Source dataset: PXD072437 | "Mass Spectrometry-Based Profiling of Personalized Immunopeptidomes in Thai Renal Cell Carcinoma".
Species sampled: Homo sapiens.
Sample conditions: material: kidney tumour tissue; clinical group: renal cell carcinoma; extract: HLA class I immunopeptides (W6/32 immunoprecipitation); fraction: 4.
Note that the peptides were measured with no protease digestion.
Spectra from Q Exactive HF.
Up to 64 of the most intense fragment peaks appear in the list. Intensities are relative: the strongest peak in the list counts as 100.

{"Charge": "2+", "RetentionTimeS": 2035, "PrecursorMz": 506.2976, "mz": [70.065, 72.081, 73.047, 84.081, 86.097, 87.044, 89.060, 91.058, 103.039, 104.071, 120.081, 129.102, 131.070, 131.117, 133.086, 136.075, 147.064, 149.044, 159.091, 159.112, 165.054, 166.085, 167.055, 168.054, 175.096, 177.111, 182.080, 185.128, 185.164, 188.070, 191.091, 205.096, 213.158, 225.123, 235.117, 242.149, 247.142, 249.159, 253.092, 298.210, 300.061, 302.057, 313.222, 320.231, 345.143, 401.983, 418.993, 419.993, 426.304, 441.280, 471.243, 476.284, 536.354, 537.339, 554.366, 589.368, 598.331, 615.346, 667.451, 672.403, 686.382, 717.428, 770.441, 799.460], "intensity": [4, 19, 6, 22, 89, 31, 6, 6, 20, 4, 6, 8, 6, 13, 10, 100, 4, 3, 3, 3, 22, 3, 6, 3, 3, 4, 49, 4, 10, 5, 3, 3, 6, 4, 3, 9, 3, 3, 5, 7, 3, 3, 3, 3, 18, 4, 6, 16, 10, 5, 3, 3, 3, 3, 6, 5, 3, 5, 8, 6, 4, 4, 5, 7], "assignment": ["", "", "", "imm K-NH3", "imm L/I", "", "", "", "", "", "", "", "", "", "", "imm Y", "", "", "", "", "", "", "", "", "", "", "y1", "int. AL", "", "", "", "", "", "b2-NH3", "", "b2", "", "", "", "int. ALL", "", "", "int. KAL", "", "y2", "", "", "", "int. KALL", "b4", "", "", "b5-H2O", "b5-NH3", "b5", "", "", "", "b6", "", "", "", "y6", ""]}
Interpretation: LQKALLYY (confident, 99%)
Mods: none; Formula: C50H78N10O12; Share of listed intensity explained: 53%; Bonds covered: 5 of 7; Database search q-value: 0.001; Order not shown by the fragments: L1-Q2, K3-A4